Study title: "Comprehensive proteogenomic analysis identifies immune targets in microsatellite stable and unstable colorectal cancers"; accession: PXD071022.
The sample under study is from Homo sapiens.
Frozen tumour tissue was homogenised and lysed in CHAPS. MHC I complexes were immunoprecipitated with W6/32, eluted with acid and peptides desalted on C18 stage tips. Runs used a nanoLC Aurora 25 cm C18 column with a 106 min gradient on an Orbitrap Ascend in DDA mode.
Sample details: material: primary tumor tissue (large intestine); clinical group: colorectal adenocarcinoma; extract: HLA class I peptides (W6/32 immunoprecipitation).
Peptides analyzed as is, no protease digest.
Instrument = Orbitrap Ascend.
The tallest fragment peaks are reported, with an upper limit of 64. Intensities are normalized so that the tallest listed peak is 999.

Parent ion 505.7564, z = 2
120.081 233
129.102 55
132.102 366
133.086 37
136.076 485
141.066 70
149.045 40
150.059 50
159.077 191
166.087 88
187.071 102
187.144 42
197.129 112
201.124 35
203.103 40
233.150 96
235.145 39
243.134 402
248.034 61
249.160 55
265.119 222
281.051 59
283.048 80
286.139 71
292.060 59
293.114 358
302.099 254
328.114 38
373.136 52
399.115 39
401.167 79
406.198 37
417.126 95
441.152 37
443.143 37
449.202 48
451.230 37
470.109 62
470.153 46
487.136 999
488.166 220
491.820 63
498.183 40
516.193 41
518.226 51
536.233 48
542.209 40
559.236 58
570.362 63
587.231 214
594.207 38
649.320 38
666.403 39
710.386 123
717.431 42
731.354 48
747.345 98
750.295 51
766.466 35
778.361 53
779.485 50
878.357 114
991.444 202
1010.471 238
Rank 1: TYEAALETI
Estimated confidence: fair, 70%
Competing matches: none of these (speculative, 30%)
Fragment assignments: 132.102 y1, 233.150 y2, 265.119 b2, 536.233 b5, 649.320 b6, 778.361 b7, 518.226 b5-H2O, 136.076 imm. Y
Probable co-eluting peptide: DADDAVYEL (2+, m/z 505.72): 187.071 b2, 302.099 b3, 417.126 b4, 488.166 b5, 587.231 b6, 750.295 b7